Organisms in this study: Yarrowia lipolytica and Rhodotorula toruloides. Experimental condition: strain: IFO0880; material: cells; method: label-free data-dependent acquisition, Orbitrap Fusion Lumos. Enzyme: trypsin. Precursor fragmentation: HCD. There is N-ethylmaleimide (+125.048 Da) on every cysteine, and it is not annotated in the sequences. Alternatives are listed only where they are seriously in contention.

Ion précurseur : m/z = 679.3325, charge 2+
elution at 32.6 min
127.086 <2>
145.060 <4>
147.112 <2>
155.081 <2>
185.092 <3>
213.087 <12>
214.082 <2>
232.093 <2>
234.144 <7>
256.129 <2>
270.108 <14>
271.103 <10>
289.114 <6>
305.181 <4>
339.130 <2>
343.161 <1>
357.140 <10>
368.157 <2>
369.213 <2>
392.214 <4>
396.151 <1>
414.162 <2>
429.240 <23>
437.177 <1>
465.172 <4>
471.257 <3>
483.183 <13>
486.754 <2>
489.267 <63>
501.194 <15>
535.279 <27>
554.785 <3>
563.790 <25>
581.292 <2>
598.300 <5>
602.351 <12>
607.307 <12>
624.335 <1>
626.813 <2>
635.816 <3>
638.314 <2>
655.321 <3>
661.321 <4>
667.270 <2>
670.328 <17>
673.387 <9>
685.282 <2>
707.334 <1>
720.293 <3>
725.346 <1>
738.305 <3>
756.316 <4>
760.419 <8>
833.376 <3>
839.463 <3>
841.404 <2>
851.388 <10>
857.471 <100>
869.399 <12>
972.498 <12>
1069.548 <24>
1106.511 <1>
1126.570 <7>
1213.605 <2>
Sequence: SGSGPDPSALPSASK, 0.99
Modified residues: none | Elemental formula: C56H92N16O23 | Precursor mass error: -1.2 ppm | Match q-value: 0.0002
Matched peaks:
- int(GP-CO), 127.09
- b2, 145.06
- y1, 147.11
- int(GP), 155.08
- int(PS), 185.09
- int(PD), 213.09
- b3-H2O, 214.08
- b3, 232.09
- y2, 234.14
- int(PSA), 256.13
- int(GPD), 270.11
- b4-H2O, 271.10
- b4, 289.11
- y3, 305.18
- int(PSAS), 343.16
- int(SGPD), 357.14
- b5-H2O, 368.16
- int(PSAL), 369.21
- y4, 392.21
- y9^2, 429.24
- y5-H2O, 471.26
- b6-H2O, 483.18
- y10^2, 486.75
- y5, 489.27
- b6, 501.19
- y11^2, 535.28
- y12-H2O^2, 554.79
- y12^2, 563.79
- int(PDPSAL), 581.29
- y13-H2O^2, 598.30
- y6, 602.35
- y13^2, 607.31
- y14-H2O^2, 626.81
- y14^2, 635.82
- b8-H2O, 667.27
- parent-H2O^2, 670.33
- y7, 673.39
- b8, 685.28
- b9-H2O, 738.31
- b9, 756.32
- y8, 760.42
- y9-H2O, 839.46
- a10, 841.40
- b10-H2O, 851.39
- y9, 857.47
- b10, 869.40
- y10, 972.50
- y11, 1069.55
- b13-H2O, 1106.51
- y12, 1126.57
- y13, 1213.61